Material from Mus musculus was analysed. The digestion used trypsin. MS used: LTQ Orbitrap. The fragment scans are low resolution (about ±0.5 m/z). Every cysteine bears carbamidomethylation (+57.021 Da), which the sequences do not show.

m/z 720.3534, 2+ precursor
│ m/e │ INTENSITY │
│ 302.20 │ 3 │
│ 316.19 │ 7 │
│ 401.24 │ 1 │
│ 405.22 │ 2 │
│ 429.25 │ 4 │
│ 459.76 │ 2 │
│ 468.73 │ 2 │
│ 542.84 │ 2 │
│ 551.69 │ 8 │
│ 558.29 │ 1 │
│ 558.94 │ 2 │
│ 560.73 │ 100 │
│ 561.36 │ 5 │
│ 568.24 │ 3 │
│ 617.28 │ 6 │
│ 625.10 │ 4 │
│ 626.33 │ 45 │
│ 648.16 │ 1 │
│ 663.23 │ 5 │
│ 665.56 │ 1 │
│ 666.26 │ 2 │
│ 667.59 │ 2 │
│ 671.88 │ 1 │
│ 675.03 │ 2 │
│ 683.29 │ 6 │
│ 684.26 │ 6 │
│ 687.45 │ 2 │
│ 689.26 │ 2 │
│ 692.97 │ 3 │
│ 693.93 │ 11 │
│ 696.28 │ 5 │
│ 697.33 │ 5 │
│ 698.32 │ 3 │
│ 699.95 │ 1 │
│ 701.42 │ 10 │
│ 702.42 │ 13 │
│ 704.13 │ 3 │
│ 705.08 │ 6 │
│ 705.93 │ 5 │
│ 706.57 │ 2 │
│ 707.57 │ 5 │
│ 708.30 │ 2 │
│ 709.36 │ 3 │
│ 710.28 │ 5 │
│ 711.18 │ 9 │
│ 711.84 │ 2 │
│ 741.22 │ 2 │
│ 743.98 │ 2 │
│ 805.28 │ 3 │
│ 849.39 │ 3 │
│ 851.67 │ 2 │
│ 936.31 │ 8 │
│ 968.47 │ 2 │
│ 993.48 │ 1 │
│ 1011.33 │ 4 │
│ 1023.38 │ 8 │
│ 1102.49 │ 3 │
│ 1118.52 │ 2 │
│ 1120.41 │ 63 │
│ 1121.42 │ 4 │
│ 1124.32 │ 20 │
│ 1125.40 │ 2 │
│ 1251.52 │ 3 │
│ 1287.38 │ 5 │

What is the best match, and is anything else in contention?
STMPSSEGPHIYK[Label:13C(6)]
Confidence: 0.99

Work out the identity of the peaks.
316.19 -> y2+ | 429.25 -> y3+ | 663.23 -> y5+ | 849.39 -> y7+ | 936.31 -> y8+ | 1023.38 -> y9+ | 1120.41 -> y10+ | 560.73 -> y10++ | 1251.52 -> y11+ | 626.33 -> y11++ | 1011.33 -> b10+ | 1124.32 -> b11+ | 1287.38 -> b12+ | 1102.49 -> y10-H2O+ | 551.69 -> y10-H2O++ | 711.18 -> precursor-H2O++ | 1121.42 -> y10+ iso1 | 1125.40 -> b11+ iso1

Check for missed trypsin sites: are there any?
None present.